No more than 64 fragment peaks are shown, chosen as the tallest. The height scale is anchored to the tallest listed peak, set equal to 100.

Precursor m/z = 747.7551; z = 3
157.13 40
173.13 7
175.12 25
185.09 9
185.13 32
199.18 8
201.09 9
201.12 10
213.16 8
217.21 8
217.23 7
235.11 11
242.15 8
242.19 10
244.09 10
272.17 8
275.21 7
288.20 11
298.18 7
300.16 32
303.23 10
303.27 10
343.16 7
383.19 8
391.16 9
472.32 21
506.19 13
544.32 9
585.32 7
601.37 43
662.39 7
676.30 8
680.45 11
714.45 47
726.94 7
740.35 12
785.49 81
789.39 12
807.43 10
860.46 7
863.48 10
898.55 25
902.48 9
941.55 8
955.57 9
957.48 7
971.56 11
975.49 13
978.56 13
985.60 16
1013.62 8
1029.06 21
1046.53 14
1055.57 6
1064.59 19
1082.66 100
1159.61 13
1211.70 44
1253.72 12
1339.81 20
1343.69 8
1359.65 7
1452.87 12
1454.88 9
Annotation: 175.12 [y1 +R], 288.20 [y2 +L], 472.32 [y3 +K[+56.0262]], 601.37 [y4 +E], 714.45 [y5 +L], 785.49 [y6 +A], 985.60 [y8 +SI], 1082.66 [y9 +P], 1211.70 [y10 +E], 1339.81 [y11 +K], 1452.87 [y12 +L], 726.94 [y12++], 971.56 [y16++], 1029.06 [y17++ +D], 1064.59 [y18++ +A], 185.13 [b2 +IA], 300.16 [b3 +D], 789.39 [b7], 902.48 [b8 +L], 1159.61 [b10 +KE], 1343.69 [b12 +PS], 1055.57 [y18-H2O++], 157.13 [a2], 173.13 [internal SI-CO], 185.09 [internal PS], 201.12 [internal SI], 213.16 [internal VL], 242.19 [internal LK], 244.09 [internal QD], 298.18 [internal PSI], 343.16 [internal QDV], 391.16 [internal DFQ], 506.19 [internal DFQD]
Call: IADFQDVLKEPSIALEK[+56.0262]LR
Confidence: 90%
Formula: C102H169N25O31
Error: +0.8 ppm
Intensity explained: 71%
Cleavages seen: 15 of 18
Organism: Homo sapiens
Neutral mass: 2240.243 Da

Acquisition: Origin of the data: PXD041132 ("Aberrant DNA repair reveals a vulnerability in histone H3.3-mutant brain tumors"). Derived from Homo sapiens. Recorded for this sample: strain: U2OS; material: cells (histone gel bands from total extract). For digestion, trypsin was used. Acquisition details: instrument Q Exactive HF, fragmentation HCD.